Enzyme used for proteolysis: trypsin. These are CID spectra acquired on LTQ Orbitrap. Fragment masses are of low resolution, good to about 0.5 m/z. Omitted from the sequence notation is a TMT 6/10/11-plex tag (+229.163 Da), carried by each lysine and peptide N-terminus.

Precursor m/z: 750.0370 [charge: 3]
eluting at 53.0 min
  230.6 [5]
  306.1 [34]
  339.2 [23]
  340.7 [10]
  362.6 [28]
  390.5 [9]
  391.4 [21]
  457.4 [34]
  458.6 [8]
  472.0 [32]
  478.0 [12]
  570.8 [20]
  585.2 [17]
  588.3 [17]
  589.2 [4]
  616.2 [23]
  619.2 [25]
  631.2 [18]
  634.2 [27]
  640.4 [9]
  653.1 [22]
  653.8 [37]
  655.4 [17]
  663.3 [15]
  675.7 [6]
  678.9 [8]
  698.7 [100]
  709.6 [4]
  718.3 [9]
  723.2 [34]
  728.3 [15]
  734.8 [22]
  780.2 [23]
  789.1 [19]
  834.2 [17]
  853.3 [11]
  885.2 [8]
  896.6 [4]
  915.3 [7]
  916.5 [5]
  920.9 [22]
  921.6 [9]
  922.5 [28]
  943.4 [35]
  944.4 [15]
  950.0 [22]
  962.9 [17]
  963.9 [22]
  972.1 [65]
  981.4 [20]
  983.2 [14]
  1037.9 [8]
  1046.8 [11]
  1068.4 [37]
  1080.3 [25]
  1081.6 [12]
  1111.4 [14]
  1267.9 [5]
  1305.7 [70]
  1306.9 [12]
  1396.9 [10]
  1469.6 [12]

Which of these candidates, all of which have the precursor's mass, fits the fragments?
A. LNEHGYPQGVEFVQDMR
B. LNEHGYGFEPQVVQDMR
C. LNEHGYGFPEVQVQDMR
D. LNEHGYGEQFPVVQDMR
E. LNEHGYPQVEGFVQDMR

Select E (LNEHGYPQVEGFVQDMR). Per candidate, the matched b and y ions number 17 for A, 14 for B, 14 for C, 14 for D and 21 for E.

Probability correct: 0.99
Fragment annotation: 306.1 is y2 | 362.6 is b4(2+) | 457.4 is b2 | 458.6 is b2 M+1 | 472.0 is b6(2+) | 585.2 is b8(2+) | 631.2 is y5-NH3 | 634.2 is b9(2+) | 653.8 is y11(2+) | 698.7 is b10(2+) | 718.3 is b11-H2O(2+) | 723.2 is b4 | 734.8 is y12(2+) | 780.2 is b5 | 896.6 is y15(2+) | 943.4 is b6 | 944.4 is b6 M+1 | 962.9 is b15-H2O(2+) | 972.1 is b15(2+) | 981.4 is y8 | 1037.9 is b16(2+) | 1080.3 is y9 | 1267.9 is b9 | 1305.7 is y11